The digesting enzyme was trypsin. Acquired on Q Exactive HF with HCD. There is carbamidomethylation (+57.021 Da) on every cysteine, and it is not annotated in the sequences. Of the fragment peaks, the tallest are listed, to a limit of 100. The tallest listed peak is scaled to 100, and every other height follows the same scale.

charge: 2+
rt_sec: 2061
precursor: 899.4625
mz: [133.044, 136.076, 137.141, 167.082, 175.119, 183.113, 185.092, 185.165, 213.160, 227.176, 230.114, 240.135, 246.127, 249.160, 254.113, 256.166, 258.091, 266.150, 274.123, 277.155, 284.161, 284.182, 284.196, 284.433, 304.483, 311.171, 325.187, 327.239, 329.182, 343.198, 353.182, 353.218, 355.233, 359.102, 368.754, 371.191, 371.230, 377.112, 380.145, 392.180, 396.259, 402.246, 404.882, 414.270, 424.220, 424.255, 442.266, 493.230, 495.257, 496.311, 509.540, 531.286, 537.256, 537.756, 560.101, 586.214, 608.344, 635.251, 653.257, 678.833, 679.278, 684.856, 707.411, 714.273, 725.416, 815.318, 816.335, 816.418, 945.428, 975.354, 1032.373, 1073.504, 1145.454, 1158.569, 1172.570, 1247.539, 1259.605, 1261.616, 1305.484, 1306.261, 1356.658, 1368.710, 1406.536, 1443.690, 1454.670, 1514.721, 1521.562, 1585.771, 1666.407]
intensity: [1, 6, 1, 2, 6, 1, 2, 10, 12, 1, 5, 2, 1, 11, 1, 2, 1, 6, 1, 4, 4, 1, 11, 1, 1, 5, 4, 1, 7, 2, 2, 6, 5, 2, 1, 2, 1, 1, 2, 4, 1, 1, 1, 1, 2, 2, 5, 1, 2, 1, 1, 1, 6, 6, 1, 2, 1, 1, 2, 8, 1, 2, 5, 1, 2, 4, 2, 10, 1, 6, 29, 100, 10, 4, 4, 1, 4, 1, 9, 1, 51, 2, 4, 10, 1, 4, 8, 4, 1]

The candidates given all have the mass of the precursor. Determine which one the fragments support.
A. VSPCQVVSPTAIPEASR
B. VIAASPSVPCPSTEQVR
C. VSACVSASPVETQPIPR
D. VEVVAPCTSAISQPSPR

B, peptide VIAASPSVPCPSTEQVR.

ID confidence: confident, 99%
Marked peaks: [(133.044, "immonium C(cam)"), (167.082, "internal SP-H2O"), (175.119, "y1"), (185.092, "internal SP"), (185.165, "a2"), (213.160, "b2"), (230.114, "internal AAS"), (256.166, "internal IAA"), (258.091, "internal PC"), (266.150, "internal PSV-H2O"), (284.161, "internal PSV"), (284.196, "b3"), (327.239, "a4"), (343.198, "internal IAAS"), (355.233, "b4"), (371.191, "internal SPSV"), (402.246, "y3"), (414.270, "a5"), (424.255, "b5-H2O"), (442.266, "b5"), (531.286, "y4"), (537.256, "y9(2+)"), (537.756, "y9(2+)+i"), (608.344, "b7-H2O"), (678.833, "y12(2+)"), (707.411, "b8-H2O"), (725.416, "b8"), (816.418, "y7"), (1073.504, "y9"), (1172.570, "y10"), (1259.605, "y11"), (1356.658, "y12"), (1443.690, "y13"), (1514.721, "y14"), (1585.771, "y15")]